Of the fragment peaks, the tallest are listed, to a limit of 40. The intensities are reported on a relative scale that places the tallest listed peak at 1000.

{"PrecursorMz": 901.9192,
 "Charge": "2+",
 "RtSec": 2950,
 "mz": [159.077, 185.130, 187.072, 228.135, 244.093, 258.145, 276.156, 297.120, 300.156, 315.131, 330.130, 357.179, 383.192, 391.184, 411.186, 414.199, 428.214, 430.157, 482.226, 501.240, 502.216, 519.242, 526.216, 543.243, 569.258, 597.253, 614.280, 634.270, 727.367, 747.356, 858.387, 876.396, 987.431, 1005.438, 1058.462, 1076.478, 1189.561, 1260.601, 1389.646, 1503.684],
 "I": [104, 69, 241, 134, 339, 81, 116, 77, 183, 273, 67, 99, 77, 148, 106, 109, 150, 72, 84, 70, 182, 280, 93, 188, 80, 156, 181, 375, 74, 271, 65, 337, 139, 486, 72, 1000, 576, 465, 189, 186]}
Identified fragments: 159.077 [a2+]; 185.130 [int(AL)]; 187.072 [b2+]; 228.135 [int(LN)]; 244.093 [int(NE)]; 258.145 [y2-H2O+]; 276.156 [y2+]; 297.120 [int(NEA-H2O)]; 300.156 [b3+]; 315.131 [int(NEA)]; 330.130 [int(AEE)]; 357.179 [int(LNE)]; 391.184 [y3+]; 414.199 [b4+]; 428.214 [int(ALNE)]; 502.216 [y4-NH3+]; 519.242 [y4+]; 526.216 [b5-NH3+]; 543.243 [b5+]; 597.253 [b6-NH3+]; 614.280 [b6+]; 634.270 [y5+]; 727.367 [b7+]; 747.356 [y6+]; 858.387 [y7-H2O+]; 876.396 [y7+]; 987.431 [y8-H2O+]; 1005.438 [y8+]; 1058.462 [y9-H2O+]; 1076.478 [y9+]; 1189.561 [y10+]; 1260.601 [y11+]; 1389.646 [y12+]; 1503.684 [y13+]
Proposed peptides:
#1 DALNEALAEELDQN(+0.98)EK: almost certain, 99%
Modifications: deamidation on N14
Elemental formula: C74H119N19O33
Precursor mass error: +1.2 ppm
Explained intensity: 94%
Bonds covered: 13 of 15
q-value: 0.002

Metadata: The sample was obtained from Fusarium graminearum. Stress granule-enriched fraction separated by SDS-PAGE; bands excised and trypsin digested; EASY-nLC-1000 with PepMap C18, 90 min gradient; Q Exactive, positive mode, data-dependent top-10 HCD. Sample details: extract: stress granule-enriched fraction. Proteolysis was carried out with trypsin. Spectra were acquired on Q Exactive.